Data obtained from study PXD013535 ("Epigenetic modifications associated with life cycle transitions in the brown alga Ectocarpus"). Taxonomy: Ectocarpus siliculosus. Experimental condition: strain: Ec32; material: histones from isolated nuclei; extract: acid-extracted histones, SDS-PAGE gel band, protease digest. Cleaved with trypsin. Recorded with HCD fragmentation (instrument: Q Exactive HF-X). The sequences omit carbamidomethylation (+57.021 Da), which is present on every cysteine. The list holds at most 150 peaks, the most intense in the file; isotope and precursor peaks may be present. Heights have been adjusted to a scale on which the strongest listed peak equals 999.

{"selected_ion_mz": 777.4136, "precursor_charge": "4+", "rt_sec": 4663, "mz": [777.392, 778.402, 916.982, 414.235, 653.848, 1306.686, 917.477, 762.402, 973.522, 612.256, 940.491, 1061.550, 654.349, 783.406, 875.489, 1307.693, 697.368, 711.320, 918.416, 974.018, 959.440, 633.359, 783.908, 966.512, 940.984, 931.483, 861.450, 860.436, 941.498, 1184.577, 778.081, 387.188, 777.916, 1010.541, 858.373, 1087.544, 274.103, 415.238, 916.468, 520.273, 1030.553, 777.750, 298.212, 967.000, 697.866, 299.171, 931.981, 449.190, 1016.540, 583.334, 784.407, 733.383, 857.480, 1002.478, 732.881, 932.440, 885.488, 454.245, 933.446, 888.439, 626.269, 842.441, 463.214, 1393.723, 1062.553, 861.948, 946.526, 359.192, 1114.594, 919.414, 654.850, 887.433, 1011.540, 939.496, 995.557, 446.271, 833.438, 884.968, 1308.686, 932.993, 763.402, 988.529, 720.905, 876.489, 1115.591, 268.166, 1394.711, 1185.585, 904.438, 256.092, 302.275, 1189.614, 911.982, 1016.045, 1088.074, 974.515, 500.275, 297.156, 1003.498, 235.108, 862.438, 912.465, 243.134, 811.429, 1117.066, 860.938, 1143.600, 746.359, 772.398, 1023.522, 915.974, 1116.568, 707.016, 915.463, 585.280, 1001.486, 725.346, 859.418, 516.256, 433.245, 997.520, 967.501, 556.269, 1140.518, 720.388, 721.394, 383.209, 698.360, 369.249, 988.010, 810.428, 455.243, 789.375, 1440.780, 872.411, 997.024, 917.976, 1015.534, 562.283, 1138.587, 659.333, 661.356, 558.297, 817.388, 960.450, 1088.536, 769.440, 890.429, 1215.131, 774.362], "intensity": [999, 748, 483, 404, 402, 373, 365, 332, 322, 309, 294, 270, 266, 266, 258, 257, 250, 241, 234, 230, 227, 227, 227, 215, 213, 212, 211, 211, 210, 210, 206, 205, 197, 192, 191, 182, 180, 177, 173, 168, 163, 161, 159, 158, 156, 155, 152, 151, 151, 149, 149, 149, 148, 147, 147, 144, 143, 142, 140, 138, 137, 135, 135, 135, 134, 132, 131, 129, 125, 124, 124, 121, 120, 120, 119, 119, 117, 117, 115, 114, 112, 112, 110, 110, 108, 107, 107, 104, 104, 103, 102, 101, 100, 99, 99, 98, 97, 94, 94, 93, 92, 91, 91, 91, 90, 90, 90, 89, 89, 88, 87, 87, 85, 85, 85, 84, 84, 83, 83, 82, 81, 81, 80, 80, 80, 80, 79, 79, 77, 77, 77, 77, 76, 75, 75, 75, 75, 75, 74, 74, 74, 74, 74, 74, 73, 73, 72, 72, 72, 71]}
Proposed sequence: VVVAYEPVWAIGTGVTASPAQAQEVHSAIR
Estimated confidence: confident, 99%
Modifications: none | Chemical formula: C140H220N38O42 | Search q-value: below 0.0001 | Source protein: Triosephosphate isomerase (TPI, D7G091) | Observed mass: 3105.625 Da | Order taken from the database: Y5-E6, P7-V8, W9-A10, G14-V15, P19-A20, E24-V25, S27-R30
Marked peaks:
- y4, 446.271
- y5, 583.334
- y7, 811.429
- y8, 939.496
- y9, 1010.541
- y10, 1138.587
- y12, 1306.686
- y12^2+, 653.848
- y13, 1393.723
- y13^2+, 697.368
- y14^2+, 732.881
- y15^2+, 783.406
- y17^2+, 861.450
- y18^2+, 911.982
- y19^2+, 940.491
- y20^2+, 997.024
- b3, 298.212
- b4, 369.249
- b6, 661.356
- b8, 857.480
- b10, 1114.594
- y19-18^2+, 931.483
- y20-18^2+, 988.010
- y20-17^2+, 988.529
- y21-18^2+, 1023.522
- y22-18^2+, 1116.568
- y24-17^2+, 1215.131
- internal PAQ, 297.156
- internal TGVT, 359.192
- internal PVW, 383.209
- internal VVAY, 433.245
- internal PVWA, 454.245
- internal PVWA isotope, 455.243
- y12^2+ isotope, 654.349
- y12^2+ 2nd isotope, 654.850
- y13^2+ isotope, 697.866
- y14^2+ isotope, 733.383
- y15^2+ isotope, 783.908
- y15^2+ 2nd isotope, 784.407
- y17^2+ isotope, 861.948
- y19-18^2+ isotope, 931.981
- y19^2+ isotope, 940.984
- y20^2+ isotope, 997.520
- y9 isotope, 1011.540
- b10 isotope, 1115.591
- y22-18^2+ isotope, 1117.066
- y12 isotope, 1307.693
- y12 2nd isotope, 1308.686
Looks chimeric with: GTDLIIRNM[Oxidation]LQDALELSQASK (3+, m/z 778.08): b3 274.103, b4 387.188, b5 500.275, y5 520.273, y6 633.359, y7 762.402, y8 875.489, y9 946.526, y10 1061.550, y11 1189.614